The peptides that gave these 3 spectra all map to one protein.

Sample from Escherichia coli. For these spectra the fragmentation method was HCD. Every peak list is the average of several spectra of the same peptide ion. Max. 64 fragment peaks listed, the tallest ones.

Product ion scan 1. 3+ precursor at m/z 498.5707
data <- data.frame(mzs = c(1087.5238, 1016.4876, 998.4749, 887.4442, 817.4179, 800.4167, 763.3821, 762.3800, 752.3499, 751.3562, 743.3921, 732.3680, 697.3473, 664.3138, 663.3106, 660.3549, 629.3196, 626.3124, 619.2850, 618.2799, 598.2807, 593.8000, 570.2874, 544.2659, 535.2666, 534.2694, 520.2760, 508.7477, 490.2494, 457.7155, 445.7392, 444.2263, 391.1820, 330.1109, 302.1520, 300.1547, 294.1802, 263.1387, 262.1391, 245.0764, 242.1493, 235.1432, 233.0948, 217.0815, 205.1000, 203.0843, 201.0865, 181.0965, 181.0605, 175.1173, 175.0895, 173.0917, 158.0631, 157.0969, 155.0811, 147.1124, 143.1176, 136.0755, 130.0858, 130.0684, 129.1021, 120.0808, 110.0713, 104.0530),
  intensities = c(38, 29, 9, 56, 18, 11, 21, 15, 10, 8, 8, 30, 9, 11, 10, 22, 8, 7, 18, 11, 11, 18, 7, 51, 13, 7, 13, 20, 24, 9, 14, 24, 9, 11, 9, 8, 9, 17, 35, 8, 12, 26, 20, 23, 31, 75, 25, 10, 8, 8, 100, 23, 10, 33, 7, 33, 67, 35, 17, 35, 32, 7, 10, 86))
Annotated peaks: 175.09 (a2), 104.05 (imm M), 203.08 (b2), 262.14 (y2), 147.11 (y1), 129.10 (y1-H2O), 490.25 (y4), 660.35 (y6), 130.09 (y1-NH3), 242.15 (int(AVA)), 302.15 (b3), 391.18 (y3), 300.15 (int(VAE))
Suggested sequence: MAVAESGM[Carbamidomethyl]GIVEDK
Probability correct: 0.90
Other possibilities: MAVAE[Carbamidomethyl]SGMGIVEDK, 0.10
Too few site-determining ions to place the modification firmly.

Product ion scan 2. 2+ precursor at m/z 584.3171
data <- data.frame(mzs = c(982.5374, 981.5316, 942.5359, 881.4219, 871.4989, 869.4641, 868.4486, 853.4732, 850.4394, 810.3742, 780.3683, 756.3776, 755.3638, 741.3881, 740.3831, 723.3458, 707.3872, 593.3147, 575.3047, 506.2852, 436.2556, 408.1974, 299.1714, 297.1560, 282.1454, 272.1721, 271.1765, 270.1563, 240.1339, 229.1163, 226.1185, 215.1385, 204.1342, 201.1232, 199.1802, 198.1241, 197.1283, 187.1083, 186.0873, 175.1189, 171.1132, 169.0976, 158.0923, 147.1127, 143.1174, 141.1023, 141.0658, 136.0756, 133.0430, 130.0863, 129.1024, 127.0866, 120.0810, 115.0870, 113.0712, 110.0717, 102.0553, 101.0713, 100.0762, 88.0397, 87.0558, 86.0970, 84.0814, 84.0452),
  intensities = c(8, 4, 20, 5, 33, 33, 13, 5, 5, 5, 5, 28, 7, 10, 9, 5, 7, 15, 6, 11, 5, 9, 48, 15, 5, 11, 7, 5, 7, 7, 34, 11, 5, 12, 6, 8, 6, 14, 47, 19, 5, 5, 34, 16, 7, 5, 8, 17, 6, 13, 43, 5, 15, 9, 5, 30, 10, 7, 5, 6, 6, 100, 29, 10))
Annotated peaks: 86.10 (imm L/I), 299.17 (b3), 186.09 (b2), 158.09 (a2), 869.46 (y7), 110.07 (imm H), 756.38 (y6), 175.12 (y1), 593.31 (y5), 120.08 (imm F), 272.17 (y2), 506.29 (y4), 741.39 (b7-H2O), 982.54 (y8), 271.18 (a3), 87.06 (a1), 282.15 (b3-NH3)
Suggested sequence: NAIIF[Oxidation]SPHPR
Probability correct: 0.99
Other possibilities: -

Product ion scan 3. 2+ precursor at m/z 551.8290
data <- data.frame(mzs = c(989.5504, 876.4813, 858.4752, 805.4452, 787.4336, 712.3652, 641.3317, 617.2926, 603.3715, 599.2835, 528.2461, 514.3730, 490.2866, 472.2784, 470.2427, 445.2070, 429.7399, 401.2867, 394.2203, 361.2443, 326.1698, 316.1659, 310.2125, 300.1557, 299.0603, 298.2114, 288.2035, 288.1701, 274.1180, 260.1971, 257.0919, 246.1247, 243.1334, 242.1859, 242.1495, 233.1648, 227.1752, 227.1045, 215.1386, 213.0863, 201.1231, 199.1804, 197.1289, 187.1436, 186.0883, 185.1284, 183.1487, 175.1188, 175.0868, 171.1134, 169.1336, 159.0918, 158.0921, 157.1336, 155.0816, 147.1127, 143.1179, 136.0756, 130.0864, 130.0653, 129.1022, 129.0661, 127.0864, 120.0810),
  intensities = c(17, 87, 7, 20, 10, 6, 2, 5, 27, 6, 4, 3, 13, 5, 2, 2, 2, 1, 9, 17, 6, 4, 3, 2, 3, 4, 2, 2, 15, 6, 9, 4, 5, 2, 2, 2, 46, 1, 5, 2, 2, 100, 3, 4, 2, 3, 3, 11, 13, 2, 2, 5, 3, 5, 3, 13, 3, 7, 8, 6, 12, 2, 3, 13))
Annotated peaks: 199.18 (a2), 876.48 (y7), 227.18 (b2), 603.37 (y5), 805.45 (y6), 361.24 (y3), 274.12 (int(AW[Oxidation])), 490.29 (y4), 147.11 (y1), 129.10 (y1-H2O), 787.43 (y6-H2O), 394.22 (y6-H2O^2), 130.09 (y1-NH3), 858.48 (y7-H2O), 260.20 (y2), 215.14 (int(TL)), 157.13 (int(LA-CO)), 159.09 (imm W), 472.28 (y4-H2O), 243.13 (int(LE)), 246.12 (int(AW[Oxidation]-CO)), 316.17 (int(W[Oxidation]L)), 187.14 (int(TL-CO)), 298.21 (b3), 185.13 (int(LA)), 197.13 (int(TL-H2O)), 288.17 (int(W[Oxidation]L-CO)), 445.21 (int(W[Oxidation]LE)), 429.74 (y7-H2O^2), 242.19 (y2-H2O)
Suggested sequence: LLAW[Oxidation]LETLK
Probability correct: 0.99
Other possibilities: -

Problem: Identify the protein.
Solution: Bifunctional aldehyde-alcohol dehydrogenase AdhE (adhE, P0A9Q7).

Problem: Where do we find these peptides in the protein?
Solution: MAVAESGMGIVEDK (52-65), NAIIFSPHPR (132-141), LLAWLETLK (798-806).

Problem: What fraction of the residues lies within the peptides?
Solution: 4% of the protein: 33 of 891 residues.